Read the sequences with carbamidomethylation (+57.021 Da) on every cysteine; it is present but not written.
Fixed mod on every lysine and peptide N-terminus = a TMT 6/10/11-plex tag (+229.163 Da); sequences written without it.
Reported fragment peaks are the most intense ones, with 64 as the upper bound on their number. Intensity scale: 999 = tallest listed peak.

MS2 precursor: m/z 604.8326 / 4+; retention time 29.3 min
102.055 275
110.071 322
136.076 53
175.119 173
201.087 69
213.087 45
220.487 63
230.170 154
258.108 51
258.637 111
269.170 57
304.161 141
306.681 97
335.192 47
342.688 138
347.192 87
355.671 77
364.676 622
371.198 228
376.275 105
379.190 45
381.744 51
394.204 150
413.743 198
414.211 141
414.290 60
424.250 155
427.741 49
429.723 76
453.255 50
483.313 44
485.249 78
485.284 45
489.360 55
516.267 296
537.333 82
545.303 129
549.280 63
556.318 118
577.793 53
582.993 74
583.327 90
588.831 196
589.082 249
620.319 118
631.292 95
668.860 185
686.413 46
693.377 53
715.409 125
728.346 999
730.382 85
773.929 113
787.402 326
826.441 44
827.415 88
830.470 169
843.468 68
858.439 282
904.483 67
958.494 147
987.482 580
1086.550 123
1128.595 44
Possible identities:
#1 FNEEETKPLLHAM[Oxidation]QVR [0.90]
Modified residues: oxidation on M13 | Elemental formula: C101[13C]8H176N26[15N]2O31S | Calculated mass: 2415.2986 Da | Intensity explained: 26% | Bonds covered: 6 of 15 | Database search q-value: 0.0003 | Order not shown by the fragments: F1-E3, E4-K7, P8-L9, H11-A12, M13-V15
Fragment matches: 102.055 = imm. E | 110.071 = imm. H | 175.119 = y1 | 230.170 = cleaved tag | 347.192 = y6-CH4SO++ | 379.190 = y6++ | 485.284 = y4-CH4SO | 549.280 = y4 | 556.318 = y5-CH4SO | 588.831 = parent-CH4SO++++ | 589.082 = parent-CH4SO++++ isotope | 620.319 = b3 | 668.860 = b7++ | 693.377 = y6-CH4SO | 773.929 = b9++ | 830.470 = b10++
Likely also present: GHIM[Oxidation]GIDQGLGEAIR, 3+, precursor 604.66. Ions: 424.250 = b2 | 537.333 = b3 | 545.303 = y5 | 715.409 = y7 | 843.468 = y8 | 958.494 = y9 | 1128.595 = y11

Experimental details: The analysed material came from Oceanidesulfovibrio marinus. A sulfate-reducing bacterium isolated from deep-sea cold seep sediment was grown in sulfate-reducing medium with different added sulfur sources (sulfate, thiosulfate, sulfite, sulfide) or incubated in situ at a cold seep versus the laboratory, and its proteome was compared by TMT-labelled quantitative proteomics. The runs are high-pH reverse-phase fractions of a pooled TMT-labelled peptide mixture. Proteins were cut into peptides with trypsin. Acquired on Q Exactive Plus with HCD.